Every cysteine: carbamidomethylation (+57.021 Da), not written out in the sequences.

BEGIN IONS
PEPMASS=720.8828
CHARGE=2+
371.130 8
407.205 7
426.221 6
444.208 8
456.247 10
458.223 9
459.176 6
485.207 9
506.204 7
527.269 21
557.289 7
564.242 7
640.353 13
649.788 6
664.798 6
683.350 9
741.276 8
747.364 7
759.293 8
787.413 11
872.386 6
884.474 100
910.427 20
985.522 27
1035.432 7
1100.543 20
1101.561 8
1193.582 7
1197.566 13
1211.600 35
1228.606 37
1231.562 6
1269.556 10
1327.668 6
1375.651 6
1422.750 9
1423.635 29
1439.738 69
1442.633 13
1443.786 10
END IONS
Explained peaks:
426.221: y4
527.269: y5
640.353: y6
884.474: y8
985.522: y9
1100.543: y10
1228.606: y11
1327.668: y12
456.247: b4
557.289: b5
444.208: int VQDT
Top candidate: LVQDTPFLTGHGR [high, 99%]
Calculated mass: 1439.7521 Da; Bond coverage: 8 of 12; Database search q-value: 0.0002; Source protein: Caspase recruitment domain-containing protein 19 (CARD19, Q96LW7); Order taken from the database: P6-F7, G10-R13

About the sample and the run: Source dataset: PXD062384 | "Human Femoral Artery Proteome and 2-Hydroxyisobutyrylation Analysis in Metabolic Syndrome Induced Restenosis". The origin of the sample is Homo sapiens. Proteins were cut into peptides with trypsin. Mass spectrometer: timsTOF Pro. Processing: isotope clusters collapsed and converted to charge 1; other peaks left as measured.